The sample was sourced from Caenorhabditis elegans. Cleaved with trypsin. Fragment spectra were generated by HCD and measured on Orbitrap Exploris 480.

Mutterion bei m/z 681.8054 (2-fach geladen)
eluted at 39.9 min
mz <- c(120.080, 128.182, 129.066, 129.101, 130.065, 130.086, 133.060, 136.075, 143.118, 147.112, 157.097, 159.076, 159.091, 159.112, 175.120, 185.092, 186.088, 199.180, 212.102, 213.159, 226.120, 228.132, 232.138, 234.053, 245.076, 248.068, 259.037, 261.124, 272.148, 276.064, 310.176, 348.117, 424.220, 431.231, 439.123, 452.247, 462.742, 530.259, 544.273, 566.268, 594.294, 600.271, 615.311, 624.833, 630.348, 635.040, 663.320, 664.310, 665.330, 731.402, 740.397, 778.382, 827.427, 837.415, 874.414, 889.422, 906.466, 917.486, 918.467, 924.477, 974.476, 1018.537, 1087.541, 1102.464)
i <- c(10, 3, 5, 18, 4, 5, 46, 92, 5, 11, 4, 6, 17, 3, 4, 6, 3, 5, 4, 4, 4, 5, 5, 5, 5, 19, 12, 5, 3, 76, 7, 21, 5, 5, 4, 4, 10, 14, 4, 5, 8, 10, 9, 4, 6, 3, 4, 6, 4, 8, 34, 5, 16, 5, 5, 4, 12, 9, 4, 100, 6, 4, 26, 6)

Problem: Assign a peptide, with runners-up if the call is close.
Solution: DC(+57.02)YPSPLGYYK (0.99)

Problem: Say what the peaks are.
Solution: 129.101 [y(1)-H2O] | 130.086 [y(1)-NH3] | 136.075 [Y immonium] | 147.112 [y(1)] | 157.097 [int(PS-CO)] | 185.092 [int(PS)] | 248.068 [a(2)] | 261.124 [int(YP)] | 276.064 [b(2)] | 310.176 [y(2)] | 439.123 [b(3)] | 452.247 [int(PSPLG)] | 462.742 [y(8)++] | 530.259 [y(4)] | 544.273 [y(9)++] | 594.294 [int(PLGYY)] | 615.311 [int(PSPLGY)] | 740.397 [y(6)] | 827.427 [y(7)] | 906.466 [y(8)-H2O] | 924.477 [y(8)] | 1087.541 [y(9)]

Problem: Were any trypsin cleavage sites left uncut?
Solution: No, none.

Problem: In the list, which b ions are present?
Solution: b2 and b3.

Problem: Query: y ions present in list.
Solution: y1, y2, y4, y6, y7, y8 and y9.

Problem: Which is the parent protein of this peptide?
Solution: Methionine aminopeptidase (map-1, Q965Y1), residues 159 to 169.